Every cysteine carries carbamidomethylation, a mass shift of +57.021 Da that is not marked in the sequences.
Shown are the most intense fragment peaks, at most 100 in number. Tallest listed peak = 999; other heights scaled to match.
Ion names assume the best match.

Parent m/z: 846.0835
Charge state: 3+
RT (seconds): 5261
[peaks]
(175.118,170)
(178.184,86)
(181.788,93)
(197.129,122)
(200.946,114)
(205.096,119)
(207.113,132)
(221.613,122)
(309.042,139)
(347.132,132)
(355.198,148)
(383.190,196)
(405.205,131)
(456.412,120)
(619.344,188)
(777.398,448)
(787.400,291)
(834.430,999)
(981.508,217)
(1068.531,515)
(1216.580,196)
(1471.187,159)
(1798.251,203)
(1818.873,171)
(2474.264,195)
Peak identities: y1 = 175.118, y3 = 405.205, y5 = 619.344, y7 = 777.398, y8 = 834.430, y9 = 981.508, y10 = 1068.531, b12-H2O = 1216.580, internal PV = 197.129, internal GF = 205.096, internal PVGE = 383.190
Call: GIPVGESGFIYNSFSFGGTTLTER (prob. 90%)
Calculated monoisotopic mass: 2535.2282 Da; Explained intensity: 61%; Bonds covered: 7 of 23; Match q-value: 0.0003; Measured neutral mass: 2535.229 Da; Order not fixed by the main ion series: G1-F14, G18-T19, T20-L21, T22-E23

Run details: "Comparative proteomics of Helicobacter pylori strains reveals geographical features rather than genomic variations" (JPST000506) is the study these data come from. Peptides were generated by digestion with trypsin.